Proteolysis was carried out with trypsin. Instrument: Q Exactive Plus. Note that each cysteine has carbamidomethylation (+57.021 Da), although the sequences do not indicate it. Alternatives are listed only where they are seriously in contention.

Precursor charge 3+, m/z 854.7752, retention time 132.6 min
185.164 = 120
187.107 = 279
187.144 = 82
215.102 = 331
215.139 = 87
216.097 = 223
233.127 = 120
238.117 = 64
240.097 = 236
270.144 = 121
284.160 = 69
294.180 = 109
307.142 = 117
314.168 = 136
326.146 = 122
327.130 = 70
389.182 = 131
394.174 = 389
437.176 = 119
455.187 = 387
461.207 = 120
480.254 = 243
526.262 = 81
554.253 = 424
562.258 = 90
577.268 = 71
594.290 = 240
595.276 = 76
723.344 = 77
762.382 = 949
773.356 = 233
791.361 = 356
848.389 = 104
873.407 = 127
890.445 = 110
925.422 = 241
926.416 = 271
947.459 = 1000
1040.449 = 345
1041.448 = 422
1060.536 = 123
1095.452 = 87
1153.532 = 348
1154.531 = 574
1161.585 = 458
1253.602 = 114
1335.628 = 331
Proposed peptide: DVVM[+15.9949]TQTPLTLSVTIGQPASISCK
Posterior probability: 99%
Elemental formula: C109H188N28O38S2; Monoisotopic mass: 2561.3081 Da; Intensity explained: 48%; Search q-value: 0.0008; Cleavage: one end was not made by the enzyme
Fragment ions: 947.459 (y(9)), 762.382 (y(7)), 1161.585 (y(11)), 394.174 (y(3)), 791.361 (b(7)), 215.102 (b(2)), 187.107 (a(2)), 594.290 (y(5)), 773.356 (b(7)-H2O), 314.168 (b(3)), 873.407 (y(8)-NH3), 1060.536 (y(10)), 461.207 (b(4)), 307.142 (y(2)), 890.445 (y(8)), 562.258 (b(5)), 215.139 (internal LT), 187.144 (internal LT-CO), 577.268 (y(5)-NH3)